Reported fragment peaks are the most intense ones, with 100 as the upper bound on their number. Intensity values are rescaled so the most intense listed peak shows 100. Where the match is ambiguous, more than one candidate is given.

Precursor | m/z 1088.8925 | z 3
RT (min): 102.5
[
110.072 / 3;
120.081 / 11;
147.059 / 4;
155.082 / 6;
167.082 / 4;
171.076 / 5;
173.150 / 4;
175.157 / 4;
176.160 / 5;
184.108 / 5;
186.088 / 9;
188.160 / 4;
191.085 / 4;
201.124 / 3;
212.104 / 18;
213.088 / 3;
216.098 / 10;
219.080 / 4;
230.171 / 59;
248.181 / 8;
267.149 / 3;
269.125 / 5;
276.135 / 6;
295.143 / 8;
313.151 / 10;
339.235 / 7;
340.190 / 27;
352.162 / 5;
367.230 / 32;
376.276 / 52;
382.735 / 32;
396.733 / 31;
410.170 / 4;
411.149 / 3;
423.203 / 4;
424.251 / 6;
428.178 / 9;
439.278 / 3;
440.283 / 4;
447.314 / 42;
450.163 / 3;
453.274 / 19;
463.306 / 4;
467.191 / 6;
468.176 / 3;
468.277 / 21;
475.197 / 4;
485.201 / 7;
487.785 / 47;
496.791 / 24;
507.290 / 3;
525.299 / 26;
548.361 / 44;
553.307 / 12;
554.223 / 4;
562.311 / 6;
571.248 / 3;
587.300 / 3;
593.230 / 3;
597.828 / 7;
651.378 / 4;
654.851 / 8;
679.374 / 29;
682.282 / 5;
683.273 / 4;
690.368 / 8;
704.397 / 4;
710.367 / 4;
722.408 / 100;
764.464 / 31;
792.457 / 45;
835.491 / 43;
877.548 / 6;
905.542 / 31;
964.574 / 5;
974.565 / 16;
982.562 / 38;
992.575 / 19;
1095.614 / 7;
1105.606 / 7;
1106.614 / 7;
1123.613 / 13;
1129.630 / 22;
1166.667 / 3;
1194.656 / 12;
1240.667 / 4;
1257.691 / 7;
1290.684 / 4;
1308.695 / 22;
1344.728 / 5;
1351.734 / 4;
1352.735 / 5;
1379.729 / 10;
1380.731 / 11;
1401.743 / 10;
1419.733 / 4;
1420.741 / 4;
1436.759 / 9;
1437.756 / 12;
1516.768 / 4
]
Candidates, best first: {"[+229.1629]-HTGPGILSMANAGPNTN[+0.9840]GSQFFIC[+71.0371]TAK[+229.1629]": "85%"}
Source protein: Peptidyl-prolyl cis-trans isomerase A (PPIA, P62937)
Position in protein: 92-118
Taxon: Homo sapiens
Identified fragments:
mz,ion
110.072,H immonium
120.081,F immonium
155.082,GP internal
184.108,PN-CO internal
186.088,AN internal
191.085,SM-CO internal
201.124,LS internal
212.104,PN internal
216.098,NT internal
219.080,SM internal
230.171,intact tag
267.149,FF-CO internal
269.125,GPN internal
276.135,QF internal
295.143,FF internal
313.151,PNT internal
339.235,a1
340.190,b5^2
367.230,b1
376.276,y1
396.733,b6^2
423.203,QFF internal
428.178,PNTN[+0.9840] internal
440.283,a2
447.314,y2
453.274,b7^2
468.277,b2
485.201,PNTN[+0.9840]G internal
487.785,b8-H2O^2
496.791,b8^2
507.290,b3-H2O
525.299,b3
548.361,y3
553.307,b9-H2O^2
562.311,b9^2
597.828,b10^2
651.378,a5
654.851,b11^2
679.374,b5
690.368,b12^2
704.397,y4-H2O
710.367,b13-NH3^2
722.408,y4
764.464,a6
792.457,b6
835.491,y5
877.548,a7
905.542,b7
964.574,a8
974.565,b8-H2O
982.562,y6
992.575,b8
1095.614,a9
1105.606,b9-H2O
1106.614,b9-H2O iso1
1123.613,b9
1129.630,y7
1194.656,b10
1240.667,y8-NH3
1257.691,y8
1290.684,b11-H2O
1308.695,b11
1344.728,y9
1351.734,a12
1352.735,a12 iso1
1379.729,b12
1380.731,b12 iso1
1401.743,y10
1419.733,b13-NH3
1420.741,b13-NH3 iso1
1436.759,b13
1437.756,b13 iso1
1516.768,y11

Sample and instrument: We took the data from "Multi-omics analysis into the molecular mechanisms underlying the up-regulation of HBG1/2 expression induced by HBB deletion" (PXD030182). Species of origin: Homo sapiens. Sample details: strain: HUDEP2; material: cells; mixed conditions: wild type and HBB knockout. enzyme=trypsin. Mass spectrometer LTQ Orbitrap, fragmentation HCD.